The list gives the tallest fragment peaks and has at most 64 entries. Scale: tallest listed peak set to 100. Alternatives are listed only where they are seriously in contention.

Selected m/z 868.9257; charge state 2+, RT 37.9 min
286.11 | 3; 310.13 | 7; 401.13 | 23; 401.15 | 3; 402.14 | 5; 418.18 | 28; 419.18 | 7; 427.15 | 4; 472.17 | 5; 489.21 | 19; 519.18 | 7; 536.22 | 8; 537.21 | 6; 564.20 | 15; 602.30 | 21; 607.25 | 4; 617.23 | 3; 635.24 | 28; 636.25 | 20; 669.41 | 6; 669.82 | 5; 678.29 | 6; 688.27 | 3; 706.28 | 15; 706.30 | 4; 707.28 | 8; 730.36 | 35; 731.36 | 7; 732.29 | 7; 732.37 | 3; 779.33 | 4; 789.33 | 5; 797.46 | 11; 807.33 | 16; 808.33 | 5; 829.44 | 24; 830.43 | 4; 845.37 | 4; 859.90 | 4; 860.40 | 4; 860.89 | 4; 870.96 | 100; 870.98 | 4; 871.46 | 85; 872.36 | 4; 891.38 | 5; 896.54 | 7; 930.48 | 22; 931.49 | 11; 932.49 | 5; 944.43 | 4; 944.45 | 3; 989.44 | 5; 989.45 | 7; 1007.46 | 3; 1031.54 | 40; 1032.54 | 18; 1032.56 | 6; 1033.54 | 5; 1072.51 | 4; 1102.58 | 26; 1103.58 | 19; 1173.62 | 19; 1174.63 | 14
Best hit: DGLDYAATTVQLAGGER
Probability: 0.99
Mods: none
Formula: C73H117N21O28
Calculated monoisotopic mass: 1735.8377 Da
Share of listed intensity explained: 57%
Backbone bonds with an ion: 10 of 16
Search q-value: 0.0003
Observed mass: 1735.837 Da
Ions assigned:
* 418.18 = y4
* 489.21 = y5
* 602.30 = y6
* 730.36 = y7
* 829.44 = y8
* 930.48 = y9
* 1031.54 = y10
* 1102.58 = y11
* 1173.62 = y12
* 401.13 = b4
* 564.20 = b5
* 635.24 = b6
* 706.28 = b7
* 807.33 = b8
* 1007.46 = b10
* 472.17 = y5-NH3
* 617.23 = b6-H2O
* 688.27 = b7-H2O
* 789.33 = b8-H2O
* 989.45 = b10-H2O
* 536.22 = a5
* 607.25 = a6
* 678.29 = a7
* 779.33 = a8
* 859.90 = parent-H2O++
* 419.18 = y4 13C
* 731.36 = y7 13C
* 808.33 = b8 13C
* 830.43 = y8 13C
* 931.49 = y9 13C
* 1032.54 = y10 13C
* 1103.58 = y11 13C
* 1174.63 = y12 13C

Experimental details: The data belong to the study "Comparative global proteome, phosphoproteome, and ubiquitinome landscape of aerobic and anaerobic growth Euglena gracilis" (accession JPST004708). Species of origin: Euglena gracilis. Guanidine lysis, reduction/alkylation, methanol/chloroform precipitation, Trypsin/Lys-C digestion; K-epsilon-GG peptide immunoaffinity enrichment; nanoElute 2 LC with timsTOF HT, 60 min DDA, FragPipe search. Experimental condition: strain: NIES-48; material: cells; treatment: anaerobic (sealed, dark, no shaking, 2 days); medium: nitrogen-free modified Cramer-Myers medium pH 3.5; extract: K-epsilon-GG ubiquitin remnant peptide enrichment; method: timsTOF HT, 60 min gradient, DDA. The proteins were cleaved with trypsin. Low-resolution MS/MS; allow 0.5 m/z on fragment masses.